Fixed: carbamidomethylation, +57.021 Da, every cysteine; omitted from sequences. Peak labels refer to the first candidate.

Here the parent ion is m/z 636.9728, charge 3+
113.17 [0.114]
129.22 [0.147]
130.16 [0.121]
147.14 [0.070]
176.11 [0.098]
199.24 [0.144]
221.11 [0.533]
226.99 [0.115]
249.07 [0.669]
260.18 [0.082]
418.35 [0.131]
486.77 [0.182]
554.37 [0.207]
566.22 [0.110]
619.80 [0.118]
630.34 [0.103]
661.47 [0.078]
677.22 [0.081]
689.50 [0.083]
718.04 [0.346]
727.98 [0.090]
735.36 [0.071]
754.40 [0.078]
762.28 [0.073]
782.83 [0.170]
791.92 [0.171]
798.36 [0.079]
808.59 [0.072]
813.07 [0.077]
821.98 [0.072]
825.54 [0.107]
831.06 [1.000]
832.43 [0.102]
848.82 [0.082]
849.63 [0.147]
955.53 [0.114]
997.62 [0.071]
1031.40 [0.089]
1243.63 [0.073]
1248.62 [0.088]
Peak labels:
129.22,y1-18
147.14,y1
221.11,a2
249.07,b2
260.18,y2
418.35,y4
486.77,y8(2+)
630.34,y6
661.47,b5
718.04,y11(2+)
782.83,y12(2+)
821.98,y13-18(2+)
825.54,b13(2+)
831.06,y13(2+)
955.53,y8-17
1248.62,y10
Rank 1: [-17.0265]-QHPEWFEWRPDGTLK (0.99)
Mods: cyclisation to pyroglutamate on the N-terminus
Molecular formula: C90H121N23O24
Monoisotopic mass: 1907.8955 Da
Explained intensity: 61%
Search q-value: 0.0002
Source protein: Alpha-1,4-glucan:maltose-1-phosphate maltosyltransferase (glgE, A0A1S1P9N9)
Precursor neutral mass: 1907.897 Da

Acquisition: Biological source: Methylorubrum extorquens PA1. Digestion was done with trypsin. Fragmentation was carried out by HCD, with Orbitrap Fusion as the instrument. MS2 resolution: low (0.5 m/z tolerance).